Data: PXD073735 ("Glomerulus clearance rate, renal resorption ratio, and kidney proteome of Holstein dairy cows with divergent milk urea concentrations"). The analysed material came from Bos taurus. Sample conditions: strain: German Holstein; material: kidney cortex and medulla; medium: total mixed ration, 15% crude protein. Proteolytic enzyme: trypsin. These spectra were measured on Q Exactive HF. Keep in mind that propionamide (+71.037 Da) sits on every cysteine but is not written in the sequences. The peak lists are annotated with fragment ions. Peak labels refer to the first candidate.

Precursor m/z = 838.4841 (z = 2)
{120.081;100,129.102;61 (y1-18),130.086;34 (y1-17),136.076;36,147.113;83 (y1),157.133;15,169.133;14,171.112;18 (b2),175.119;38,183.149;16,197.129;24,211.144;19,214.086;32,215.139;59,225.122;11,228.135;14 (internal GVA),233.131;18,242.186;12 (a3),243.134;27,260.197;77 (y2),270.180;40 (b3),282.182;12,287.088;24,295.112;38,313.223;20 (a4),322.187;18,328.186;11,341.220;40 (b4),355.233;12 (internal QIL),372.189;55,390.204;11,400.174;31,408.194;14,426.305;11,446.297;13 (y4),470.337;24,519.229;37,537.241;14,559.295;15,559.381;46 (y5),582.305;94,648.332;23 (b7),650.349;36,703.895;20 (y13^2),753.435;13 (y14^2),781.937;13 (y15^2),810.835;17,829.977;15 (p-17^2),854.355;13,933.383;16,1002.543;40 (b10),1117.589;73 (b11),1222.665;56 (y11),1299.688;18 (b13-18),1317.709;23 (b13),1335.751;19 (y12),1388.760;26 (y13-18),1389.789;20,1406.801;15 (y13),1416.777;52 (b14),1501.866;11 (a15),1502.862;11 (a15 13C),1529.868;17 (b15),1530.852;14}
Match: IGVAIGDQILDLSVIK and a sodium ion in place of a proton (+21.982 Da), position not fixed by the fragments - 90%
Protein's organism: Bos taurus
Measured neutral mass: 1674.954 Da